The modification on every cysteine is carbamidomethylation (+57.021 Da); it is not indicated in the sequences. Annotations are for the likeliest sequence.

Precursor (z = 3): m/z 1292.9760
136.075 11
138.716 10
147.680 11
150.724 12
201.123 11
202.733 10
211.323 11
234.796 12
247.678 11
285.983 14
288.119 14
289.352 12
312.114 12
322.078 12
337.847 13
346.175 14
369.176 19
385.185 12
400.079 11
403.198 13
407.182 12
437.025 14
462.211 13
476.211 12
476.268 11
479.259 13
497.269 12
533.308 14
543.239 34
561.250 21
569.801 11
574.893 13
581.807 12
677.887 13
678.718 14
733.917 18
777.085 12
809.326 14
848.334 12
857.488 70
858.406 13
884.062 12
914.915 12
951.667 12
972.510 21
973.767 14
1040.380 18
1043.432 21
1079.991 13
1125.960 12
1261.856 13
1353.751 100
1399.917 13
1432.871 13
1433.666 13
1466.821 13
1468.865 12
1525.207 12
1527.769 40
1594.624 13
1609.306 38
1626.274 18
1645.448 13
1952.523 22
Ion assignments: {"y4": 533.308, "y7": 857.488, "y8": 972.510, "y12": 1353.751, "y13": 1466.821, "y13(2+)": 733.917, "y28(2+)": 1527.769, "y29(2+)": 1609.306, "b6": 561.250, "b6-H2O": 543.239, "int(GET)": 288.119, "int(PGVKD)": 497.269, "imm(Y)": 136.075}
Call: SSVGETVYGGSDELSDDITQQ(deam)QLLPGVKDPNLWTVK
Match probability: 0.20
Not ruled out: SSVGETVYGGSDELSDDITQ(deam)QQLLPGVKDPNLWTVK (confidence 0.20); SSVGETVYGGSDELSDDITQQQ(deam)LLPGVKDPNLWTVK (confidence 0.20)
Same sequence; the site is what is uncertain.

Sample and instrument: The sample analysed here came from Homo sapiens. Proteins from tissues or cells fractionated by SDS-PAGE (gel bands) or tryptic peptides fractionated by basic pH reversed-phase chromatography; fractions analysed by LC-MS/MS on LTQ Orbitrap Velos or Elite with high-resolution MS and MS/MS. The sample: clinical group: histologically normal; time: adult; material: natural killer cells; extract: basic reversed-phase peptide fractionation; method: basic reversed-phase fractionation, LTQ Orbitrap Elite; fraction: 03. The sample was digested using trypsin. Ions fragmented via HCD.